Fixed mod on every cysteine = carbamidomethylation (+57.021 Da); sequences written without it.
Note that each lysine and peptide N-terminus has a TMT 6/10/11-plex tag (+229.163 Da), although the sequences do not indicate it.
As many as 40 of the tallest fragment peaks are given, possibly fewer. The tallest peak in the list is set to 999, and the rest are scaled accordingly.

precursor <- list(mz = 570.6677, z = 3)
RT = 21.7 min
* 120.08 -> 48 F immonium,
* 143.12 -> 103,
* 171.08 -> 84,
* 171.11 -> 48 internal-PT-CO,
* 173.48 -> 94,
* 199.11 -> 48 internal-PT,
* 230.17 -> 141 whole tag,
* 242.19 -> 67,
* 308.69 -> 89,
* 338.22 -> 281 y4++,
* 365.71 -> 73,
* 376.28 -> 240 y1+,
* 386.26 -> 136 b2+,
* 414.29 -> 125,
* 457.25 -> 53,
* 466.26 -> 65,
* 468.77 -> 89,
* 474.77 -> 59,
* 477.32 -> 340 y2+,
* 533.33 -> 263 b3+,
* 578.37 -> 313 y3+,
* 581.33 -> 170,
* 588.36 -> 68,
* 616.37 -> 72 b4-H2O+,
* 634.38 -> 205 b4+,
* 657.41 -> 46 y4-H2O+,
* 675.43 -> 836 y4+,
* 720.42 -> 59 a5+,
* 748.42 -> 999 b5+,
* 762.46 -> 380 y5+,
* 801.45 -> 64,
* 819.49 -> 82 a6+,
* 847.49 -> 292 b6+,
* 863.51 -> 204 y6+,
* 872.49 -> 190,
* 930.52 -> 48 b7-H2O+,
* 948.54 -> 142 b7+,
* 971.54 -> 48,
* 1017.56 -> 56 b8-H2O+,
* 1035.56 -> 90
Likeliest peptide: GVFTNVTSPTTK, confident
PTMs: only the fixed ones
Molecular formula: C71[13C]8H130N16[15N]2O23
Theoretical neutral mass: 1708.9765 Da
Share of listed intensity explained: 78%
Cleavages seen: 10 of 11
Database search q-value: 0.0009
Residues the ladder does not order: G1-V2

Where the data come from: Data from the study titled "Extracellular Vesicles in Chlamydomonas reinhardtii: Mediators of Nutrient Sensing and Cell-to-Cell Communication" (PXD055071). Sampled organism(s): Chlamydomonas reinhardtii. Experimental condition: material: extracellular vesicles from culture medium. Cleaved with trypsin. Acquired on Orbitrap Fusion with HCD.